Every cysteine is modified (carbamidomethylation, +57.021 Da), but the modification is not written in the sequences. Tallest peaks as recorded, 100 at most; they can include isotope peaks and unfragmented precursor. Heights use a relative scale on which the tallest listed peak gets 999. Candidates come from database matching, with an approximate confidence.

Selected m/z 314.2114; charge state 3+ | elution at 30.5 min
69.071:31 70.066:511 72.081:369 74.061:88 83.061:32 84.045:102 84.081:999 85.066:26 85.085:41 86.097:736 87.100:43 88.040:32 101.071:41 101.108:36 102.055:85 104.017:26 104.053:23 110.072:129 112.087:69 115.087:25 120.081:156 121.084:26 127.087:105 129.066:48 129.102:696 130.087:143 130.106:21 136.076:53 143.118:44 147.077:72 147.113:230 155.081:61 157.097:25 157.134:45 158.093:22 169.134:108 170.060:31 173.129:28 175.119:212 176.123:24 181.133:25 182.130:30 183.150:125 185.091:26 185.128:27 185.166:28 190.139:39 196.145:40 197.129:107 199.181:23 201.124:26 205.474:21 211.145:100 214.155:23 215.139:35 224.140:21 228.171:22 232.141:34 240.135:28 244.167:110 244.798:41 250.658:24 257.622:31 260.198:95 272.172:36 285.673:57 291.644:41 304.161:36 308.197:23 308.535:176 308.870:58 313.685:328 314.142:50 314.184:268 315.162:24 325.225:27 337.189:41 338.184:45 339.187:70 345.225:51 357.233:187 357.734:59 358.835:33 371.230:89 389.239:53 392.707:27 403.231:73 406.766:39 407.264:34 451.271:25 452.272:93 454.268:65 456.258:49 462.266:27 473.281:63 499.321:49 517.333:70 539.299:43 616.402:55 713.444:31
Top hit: KVPVKEIK - secure
Mods: none; Molecular formula: C44H81N11O11; Precursor mass error: +0.7 ppm; Cleavages seen: 7 of 7; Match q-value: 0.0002; Protein's organism: Homo sapiens; Neutral mass: 939.612 Da
Peaks accounted for:
| m/z | ion |
|---|---|
| 84.08 | immonium K-17 |
| 86.10 | immonium L/I |
| 129.10 | y1-18 |
| 70.07 | immonium P |
| 72.08 | immonium V |
| 147.11 | y1 |
| 357.23 | y6(2+) |
| 308.54 | p-17(3+) |
| 130.09 | y1-17 |
| 84.05 | immonium E-18 |
| 211.15 | b2-17 |
| 260.20 | y2 |
| 371.23 | y3-18 |
| 74.06 | y1(2+) |
| 102.06 | immonium E |
| 517.33 | y4 |
| 454.27 | internal PVKE |
| 357.73 | y6(2+) 13C |
| 308.87 | p-17(3+) 13C |
| 616.40 | y5 |
| 389.24 | y3 |
| 499.32 | y4-18 |
| 87.10 | immonium L/I 13C |
| 85.09 | immonium K-17 13C |
| 406.77 | y7(2+) |
| 101.11 | a1 |
| 407.26 | y7(2+) 13C |
| 325.23 | b3 |
| 250.66 | y4-17(2+) |
| 308.20 | b3-17 |
| 228.17 | b2 |
| 130.11 | y1-18 13C |

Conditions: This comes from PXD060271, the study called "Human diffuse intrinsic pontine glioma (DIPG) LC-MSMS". Organism of origin: Homo sapiens. The enzyme used for digestion was trypsin. Fragmentation: HCD; instrument: Q Exactive HF.